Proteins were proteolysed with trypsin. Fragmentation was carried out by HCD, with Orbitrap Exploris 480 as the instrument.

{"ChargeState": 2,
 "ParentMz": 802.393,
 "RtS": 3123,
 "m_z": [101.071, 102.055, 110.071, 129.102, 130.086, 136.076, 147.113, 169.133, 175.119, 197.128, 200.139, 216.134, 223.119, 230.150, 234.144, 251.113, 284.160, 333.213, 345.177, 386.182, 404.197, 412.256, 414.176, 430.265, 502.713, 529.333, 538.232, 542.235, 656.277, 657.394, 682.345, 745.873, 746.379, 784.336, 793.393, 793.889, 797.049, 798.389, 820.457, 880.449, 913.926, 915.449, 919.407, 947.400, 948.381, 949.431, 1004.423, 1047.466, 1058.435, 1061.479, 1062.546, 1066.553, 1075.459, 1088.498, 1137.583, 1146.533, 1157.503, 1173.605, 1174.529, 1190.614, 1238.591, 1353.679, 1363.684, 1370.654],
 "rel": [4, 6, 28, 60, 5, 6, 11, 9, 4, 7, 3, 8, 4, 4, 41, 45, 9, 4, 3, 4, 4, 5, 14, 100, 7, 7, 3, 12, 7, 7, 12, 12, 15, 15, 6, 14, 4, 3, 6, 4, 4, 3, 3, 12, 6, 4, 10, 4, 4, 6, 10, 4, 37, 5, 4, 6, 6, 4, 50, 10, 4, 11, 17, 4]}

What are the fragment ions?
147.113 (y1) | 234.144 (y2) | 333.213 (y3) | 430.265 (y4) | 529.333 (y5) | 657.394 (y7) | 820.457 (y8) | 1062.546 (y10) | 1190.614 (y11) | 1353.679 (y12) | 745.873 (y13++) | 251.113 (b2) | 414.176 (b3) | 542.235 (b4) | 656.277 (b5) | 784.336 (b6) | 947.400 (b7) | 1004.423 (b8) | 502.713 (b8++) | 1075.459 (b9) | 538.232 (b9++) | 1174.529 (b10) | 1370.654 (b12) | 129.102 (y1-H2O) | 130.086 (y1-NH3) | 216.134 (y2-H2O) | 412.256 (y4-H2O) | 1058.435 (b9-NH3) | 1157.503 (b10-NH3) | 223.119 (a2) | 386.182 (a3) | 919.407 (a7) | 1047.466 (a9) | 1146.533 (a10) | 793.393 (precursor-H2O++) | 793.889 (precursor-NH3++) | 169.133 (int VP-CO) | 197.128 (int VP) | 284.160 (int PVS) | 101.071 (imm(Q)) | 110.071 (imm(H)) | 136.076 (imm(Y)) | 746.379 (y13++ M+1)

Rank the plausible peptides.
1. (+42.01)-AHYQNQYGAVPVSK (near certain)

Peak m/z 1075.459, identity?
The ion b9 gives the peak at m/z 1075.459; it corresponds to the first 9 residues (AHYQNQYGA), charge 1+.

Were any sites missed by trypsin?
No, none.

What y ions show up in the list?
y1, y2, y3, y4, y5, y7, y8, y10, y11, y12 and y13.

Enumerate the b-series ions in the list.
b2, b3, b4, b5, b6, b7, b8, b9, b10 and b12.